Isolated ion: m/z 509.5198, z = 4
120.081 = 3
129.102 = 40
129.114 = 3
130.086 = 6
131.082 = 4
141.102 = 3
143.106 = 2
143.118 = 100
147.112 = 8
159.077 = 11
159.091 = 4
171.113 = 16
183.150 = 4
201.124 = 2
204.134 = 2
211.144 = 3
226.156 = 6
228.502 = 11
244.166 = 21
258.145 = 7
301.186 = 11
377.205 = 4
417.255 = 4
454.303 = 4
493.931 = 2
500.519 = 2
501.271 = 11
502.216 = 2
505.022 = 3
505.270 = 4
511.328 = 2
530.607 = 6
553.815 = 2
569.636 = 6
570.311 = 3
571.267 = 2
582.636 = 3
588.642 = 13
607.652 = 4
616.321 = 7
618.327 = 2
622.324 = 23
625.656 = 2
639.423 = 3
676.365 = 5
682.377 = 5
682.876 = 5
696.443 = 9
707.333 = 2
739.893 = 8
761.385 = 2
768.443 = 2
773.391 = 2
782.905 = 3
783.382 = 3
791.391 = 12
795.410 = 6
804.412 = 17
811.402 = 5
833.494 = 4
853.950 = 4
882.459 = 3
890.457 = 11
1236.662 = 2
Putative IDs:
* GITGVEDKESWHGK[+57.0215]PLPK: 70%
* something else: 30%
Measured neutral mass: 2034.050 Da
Assignments: y1 (147.11), y2 (244.17), y4 (454.30), y5 (639.42), y6 (696.44), y7 (833.49), y7(2+) (417.26), y9(2+) (553.82), y10(2+) (618.33), y11(2+) (682.38), y12(2+) (739.89), y13(2+) (804.41), y14(2+) (853.95), y14(3+) (569.64), y15(2+) (882.46), y15(3+) (588.64), y16(3+) (622.32), b2 (171.11), b14(2+) (791.39), y1-H2O (129.10), y1-NH3 (130.09), y2-H2O (226.16), y13-H2O(2+) (795.41), b8-NH3 (783.38), a2 (143.12), precursor-H2O(4+) (505.02), precursor-NH3(4+) (505.27), int(TG-CO) (131.08), int(TG) (159.08), int(PL-CO) (183.15), int(PL) (211.14), int(KE) (258.15), int(EDKE) (502.22), Imm-W (159.09), y11(2+) M+1 (682.88)

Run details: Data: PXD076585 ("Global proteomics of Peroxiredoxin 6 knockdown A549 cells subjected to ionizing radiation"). The sample is from Homo sapiens. Conditions of this sample: strain: A549; material: cells. Enzyme used for proteolysis: trypsin. Which instrument and fragmentation? Orbitrap Exploris 480 and HCD.